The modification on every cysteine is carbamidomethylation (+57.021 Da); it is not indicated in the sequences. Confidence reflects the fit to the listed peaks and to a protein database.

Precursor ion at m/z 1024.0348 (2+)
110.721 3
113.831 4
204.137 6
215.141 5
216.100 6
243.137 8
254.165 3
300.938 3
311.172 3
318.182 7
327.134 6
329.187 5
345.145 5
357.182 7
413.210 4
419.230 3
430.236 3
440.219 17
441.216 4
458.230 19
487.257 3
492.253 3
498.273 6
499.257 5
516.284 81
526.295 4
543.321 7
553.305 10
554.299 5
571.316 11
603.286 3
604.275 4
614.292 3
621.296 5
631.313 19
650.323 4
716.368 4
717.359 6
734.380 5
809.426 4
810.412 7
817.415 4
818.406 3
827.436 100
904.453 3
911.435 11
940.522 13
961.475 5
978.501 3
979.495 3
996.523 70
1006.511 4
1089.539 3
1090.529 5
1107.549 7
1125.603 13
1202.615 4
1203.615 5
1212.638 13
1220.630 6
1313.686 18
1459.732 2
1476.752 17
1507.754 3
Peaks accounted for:
204.137 y2
318.182 y3
419.230 y4
516.284 y5
631.313 y6
827.436 y8
940.522 y9
1125.603 y11
1212.638 y12
1313.686 y13
1476.752 y14
243.137 b2
357.182 b3
458.230 b4
571.316 b5
734.380 b6
1107.549 b10
1220.630 b11
498.273 y5-H2O
499.257 y5-NH3
614.292 y6-NH3
809.426 y8-H2O
810.412 y8-NH3
554.299 y11-H2O++
1459.732 y14-NH3
440.219 b4-H2O
553.305 b5-H2O
716.368 b6-H2O
717.359 b6-NH3
817.415 b7-H2O
818.406 b7-NH3
904.453 b8-H2O
961.475 b9-H2O
1089.539 b10-H2O
1090.529 b10-NH3
1202.615 b11-H2O
1203.615 b11-NH3
215.141 a2
329.187 a3
430.236 a4
543.321 a5
216.100 NT internal
327.134 ENT-H2O internal
345.145 ENT internal
413.210 VDPT internal
492.253 NTLY internal
Proposed peptide: IENTLYTSGQIPVDPTNGK
ID confidence: almost certain, 99%
Competing matches: none
Modifications: none
Backbone bonds with an ion: 14 of 18
Source protein: RidA family protein (RAK27_03650, A0AAW9JT25)
Species: Carnobacterium maltaromaticum
Stretches of unproven order: I1-E2, G9-Q10, P12-V13, G18-K19

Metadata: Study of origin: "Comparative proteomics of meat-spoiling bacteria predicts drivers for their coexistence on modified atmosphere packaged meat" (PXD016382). Experimental condition: material: bacterial cells; medium: meat simulation medium; time: exponential growth phase. Digested with trypsin. Mass spectrometer Q Exactive HF-X, fragmentation HCD.